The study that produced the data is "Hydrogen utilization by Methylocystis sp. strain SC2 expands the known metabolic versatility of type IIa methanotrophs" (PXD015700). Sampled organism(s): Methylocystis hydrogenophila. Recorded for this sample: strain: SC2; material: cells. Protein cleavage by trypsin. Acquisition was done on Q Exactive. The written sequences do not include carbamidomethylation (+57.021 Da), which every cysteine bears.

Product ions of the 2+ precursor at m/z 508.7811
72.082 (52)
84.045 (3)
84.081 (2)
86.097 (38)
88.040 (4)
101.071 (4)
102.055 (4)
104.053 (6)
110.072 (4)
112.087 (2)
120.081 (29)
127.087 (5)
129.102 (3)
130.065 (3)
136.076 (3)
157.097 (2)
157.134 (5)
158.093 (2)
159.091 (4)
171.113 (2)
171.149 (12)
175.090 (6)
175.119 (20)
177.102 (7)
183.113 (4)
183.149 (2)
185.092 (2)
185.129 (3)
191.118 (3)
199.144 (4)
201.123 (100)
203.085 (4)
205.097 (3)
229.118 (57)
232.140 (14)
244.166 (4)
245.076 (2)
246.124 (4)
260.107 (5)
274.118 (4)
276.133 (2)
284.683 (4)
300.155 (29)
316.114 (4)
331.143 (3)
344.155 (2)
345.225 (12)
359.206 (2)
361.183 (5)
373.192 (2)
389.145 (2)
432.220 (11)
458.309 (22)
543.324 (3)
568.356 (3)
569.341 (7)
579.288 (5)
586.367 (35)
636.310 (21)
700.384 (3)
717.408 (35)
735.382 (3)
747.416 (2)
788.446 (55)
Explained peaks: a2 201.123, b2 229.118, y7 788.446, immonium L/I 86.097, y6 717.408, y5 586.367, b3 300.155, y4 458.309, y1 175.119, y2 232.140, y3 345.225, y5-NH3 569.341, AM-CO internal 175.090, immonium M 104.053, LA-CO internal 157.134, MQ internal 260.107, immonium Q 101.071, a1 88.040, AM internal 203.085, immonium Q-NH3 84.045, AMQ internal 331.143, y6-NH3 700.384, LA internal 185.129, immonium R-NH3 112.087, y6^2 359.206, y1-NH3 158.093, LG internal 171.113, MQL internal 373.192
Proposed peptides: {"DLAMQLLGR": "confident, 99%"}
Molecular formula: C43H77N13O13S
Calculated mass: 1015.5485 Da
Explained intensity: 68%
Cleavages seen: 7 of 8
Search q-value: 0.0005
Observed mass: 1015.548 Da
Order not fixed by the main ion series: D1-L2